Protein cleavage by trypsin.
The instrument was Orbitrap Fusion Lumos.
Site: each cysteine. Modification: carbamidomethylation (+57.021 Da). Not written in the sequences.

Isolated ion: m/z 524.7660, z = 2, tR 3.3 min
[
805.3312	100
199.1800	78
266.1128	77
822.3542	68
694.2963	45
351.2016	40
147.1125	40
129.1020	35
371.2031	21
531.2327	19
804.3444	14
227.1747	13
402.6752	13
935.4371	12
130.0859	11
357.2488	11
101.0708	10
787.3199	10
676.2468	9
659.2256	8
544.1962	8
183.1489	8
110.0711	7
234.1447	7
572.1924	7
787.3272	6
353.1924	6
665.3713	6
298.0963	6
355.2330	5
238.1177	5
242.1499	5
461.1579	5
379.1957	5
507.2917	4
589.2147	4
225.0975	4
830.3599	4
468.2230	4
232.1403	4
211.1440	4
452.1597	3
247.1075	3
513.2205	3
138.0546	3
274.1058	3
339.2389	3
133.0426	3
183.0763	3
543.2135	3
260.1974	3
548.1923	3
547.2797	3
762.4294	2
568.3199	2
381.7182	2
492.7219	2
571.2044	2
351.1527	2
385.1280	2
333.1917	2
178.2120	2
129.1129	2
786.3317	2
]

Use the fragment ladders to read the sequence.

The precursor at m/z 524.7660 with charge 2+ has a neutral mass of 1047.517 Da.

y ladder, read from the C-terminal end, beginning with water plus a proton (19.018):
y1 147.1125: +128.0947 = K
y2 234.1447: +87.0322 = S
y3 371.2031: +137.0584 = H
y4 531.2327: +160.0296 = C(+57.02)
y5 694.2963: +163.0636 = Y
y6 822.3542: +128.0579 = Q
y7 935.4371: +113.0829 = L/I
How far from the last y ion to MH+? 113.09 = L/I

The b series is read from the N-terminus and starts from a proton (1.007):
b2 227.1747: +226.1674 = a mass that would fit L/I + L/I
b3 355.2330: +128.0583 = Q

Assigned peptide LIQYCHSK, theoretical mass 1047.517 Da. These steps cannot tell L from I.

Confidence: very high, 99%
Annotated peaks: {"y6-NH3": 805.3312, "a2": 199.1800, "y6": 822.3542, "y5": 694.2963, "y1": 147.1125, "y1-H2O": 129.1020, "y3": 371.2031, "y4": 531.2327, "y6-H2O": 804.3444, "b2": 227.1747, "y6-H2O²⁺": 402.6752, "y7": 935.4371, "y1-NH3": 130.0859, "Q immonium": 101.0708, "H immonium": 110.0711, "y2": 234.1447, "y3-H2O": 353.1924, "CH internal": 298.0963, "b3": 355.2330, "IQ internal": 242.1499, "YCH internal": 461.1579, "QYCH internal": 589.2147, "HS internal": 225.0975, "y7²⁺": 468.2230, "QYC internal": 452.1597, "y4-H2O": 513.2205, "C(cam) immonium": 133.0426, "YCHS internal": 548.1923, "CHS internal": 385.1280}